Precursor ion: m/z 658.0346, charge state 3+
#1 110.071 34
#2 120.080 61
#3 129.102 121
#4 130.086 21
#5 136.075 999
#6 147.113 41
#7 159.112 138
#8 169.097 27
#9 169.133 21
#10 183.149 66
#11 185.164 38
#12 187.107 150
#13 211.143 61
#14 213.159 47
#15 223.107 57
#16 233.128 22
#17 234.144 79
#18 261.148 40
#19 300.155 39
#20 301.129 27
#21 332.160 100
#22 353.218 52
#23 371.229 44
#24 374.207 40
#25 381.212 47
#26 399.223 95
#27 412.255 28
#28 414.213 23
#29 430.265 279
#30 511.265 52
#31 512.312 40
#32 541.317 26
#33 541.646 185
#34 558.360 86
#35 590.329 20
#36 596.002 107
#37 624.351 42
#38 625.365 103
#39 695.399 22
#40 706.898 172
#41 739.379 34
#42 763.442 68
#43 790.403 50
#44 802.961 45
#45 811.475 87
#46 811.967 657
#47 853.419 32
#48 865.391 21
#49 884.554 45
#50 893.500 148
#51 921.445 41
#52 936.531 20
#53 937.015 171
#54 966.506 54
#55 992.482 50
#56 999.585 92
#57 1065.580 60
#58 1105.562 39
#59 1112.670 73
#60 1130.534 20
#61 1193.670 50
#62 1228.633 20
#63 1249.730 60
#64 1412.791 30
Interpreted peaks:
| m/z | ion |
|---|---|
| 136.075 | immonium Y |
| 811.967 | y14^2 |
| 430.265 | y4 |
| 541.646 | y14^3 |
| 706.898 | y12^2 |
| 937.015 | y16^2 |
| 187.107 | b2 |
| 893.500 | y15^2 |
| 159.112 | a2 |
| 129.102 | y1-18 |
| 596.002 | y15^3 |
| 625.365 | y11^2 |
| 332.160 | b3-18 |
| 999.585 | y9 |
| 558.360 | y5 |
| 234.144 | y2 |
| 1112.670 | y10 |
| 763.442 | y13^2 |
| 183.149 | int PI-28 |
| 211.143 | int PI |
| 1249.730 | y11 |
| 511.265 | int PIYH |
| 213.159 | int IV |
| 802.961 | y14-18^2 |
| 884.554 | y8 |
| 624.351 | int PIYHI |
| 147.113 | y1 |
| 374.207 | int YPI |
| 185.164 | int IV-28 |
| 739.379 | int PIYHIN(+0.98) |
| 110.071 | immonium H |
| 1412.791 | y12 |
| 412.255 | y4-18 |
| 301.129 | int YH |
| 169.097 | b2-18 |
| 414.213 | int IYH |
| 130.086 | y1-17 |
Peptide matches:
1) VSYPIYHIN(+0.98)NIVKPVSK | 95%
Calculated monoisotopic mass: 1971.0829 Da
Matched intensity: 80%
Bond coverage: 13 of 16
Protein: Phosphoenolpyruvate carboxykinase (ATP) (pckA, A0A6N2V4I3)
Measured neutral mass: 1971.082 Da
Residues whose order the peaks leave open: N10-V12, P14-V15

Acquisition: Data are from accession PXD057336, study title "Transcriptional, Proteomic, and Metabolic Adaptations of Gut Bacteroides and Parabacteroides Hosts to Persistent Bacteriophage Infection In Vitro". Proteins were digested with trypsin. Instrument and fragmentation method: Orbitrap Exploris 480, HCD.